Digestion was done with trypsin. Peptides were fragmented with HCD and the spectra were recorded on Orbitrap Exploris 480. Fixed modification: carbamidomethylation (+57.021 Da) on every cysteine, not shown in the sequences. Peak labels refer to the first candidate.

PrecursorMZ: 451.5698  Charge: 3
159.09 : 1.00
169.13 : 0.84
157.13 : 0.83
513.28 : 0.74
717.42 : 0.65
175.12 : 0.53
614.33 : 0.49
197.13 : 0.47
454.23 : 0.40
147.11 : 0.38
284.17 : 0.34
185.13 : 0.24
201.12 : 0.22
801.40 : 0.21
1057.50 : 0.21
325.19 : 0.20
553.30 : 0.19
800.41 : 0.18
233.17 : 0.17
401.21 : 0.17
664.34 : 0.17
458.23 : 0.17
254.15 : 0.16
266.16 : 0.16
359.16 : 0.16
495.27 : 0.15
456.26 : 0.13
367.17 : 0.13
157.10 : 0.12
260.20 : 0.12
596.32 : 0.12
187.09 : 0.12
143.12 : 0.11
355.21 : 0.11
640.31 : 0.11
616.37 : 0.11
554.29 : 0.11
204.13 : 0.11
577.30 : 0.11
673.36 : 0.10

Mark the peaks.
147.11: y1 | 284.17: y2 | 355.21: y3 | 456.26: y4 | 513.28: y5 | 614.33: y6 | 800.41: y7 | 1057.50: y10 | 197.13: b2 | 553.30: b6 | 266.16: y2-H2O | 495.27: y5-H2O | 596.32: y6-H2O | 169.13: a2 | 157.10: internal VG | 254.15: internal PVG | 325.19: internal PVGA | 367.17: internal GTAH | 454.23: internal PVGAE | 159.09: immonium W

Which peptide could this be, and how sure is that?
VPVGAEWTGTAHK
Confidence: 99%

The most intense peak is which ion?
Ion immonium W is the peak at m/z 159.09: the immonium ion of tryptophan.

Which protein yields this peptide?
Vitellogenin (VG, Q27309), residues 232 to 244 (other genes whose proteins hold it: 1).